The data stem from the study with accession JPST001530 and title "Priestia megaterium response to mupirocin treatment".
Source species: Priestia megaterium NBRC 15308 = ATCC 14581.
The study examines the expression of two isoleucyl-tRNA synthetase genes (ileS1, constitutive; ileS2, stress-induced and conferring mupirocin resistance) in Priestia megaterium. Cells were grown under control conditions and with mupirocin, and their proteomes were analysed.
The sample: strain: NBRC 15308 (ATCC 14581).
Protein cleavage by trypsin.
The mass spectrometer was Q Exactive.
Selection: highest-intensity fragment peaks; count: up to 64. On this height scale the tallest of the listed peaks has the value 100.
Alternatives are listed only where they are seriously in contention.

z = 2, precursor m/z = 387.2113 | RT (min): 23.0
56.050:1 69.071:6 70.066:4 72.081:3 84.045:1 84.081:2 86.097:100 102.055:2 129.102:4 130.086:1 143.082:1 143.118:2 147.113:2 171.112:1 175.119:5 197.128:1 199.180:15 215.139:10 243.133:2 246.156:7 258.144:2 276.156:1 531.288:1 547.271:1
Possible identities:
#1 IEGLDAR (confidence 85%)
Modified residues: none
Formula: C32H56N10O12
Precursor neutral mass: 772.408 Da
Order taken from the database: I1-E2, G3-D5
Annotated peaks: E-H2O immonium at 84.045 | L/I immonium at 86.097 | E immonium at 102.055 | internal GL-CO at 143.118 | internal GL at 171.112 | y1 at 175.119 | a2 at 215.139 | b2 at 243.133 | y2 at 246.156 | y5 at 531.288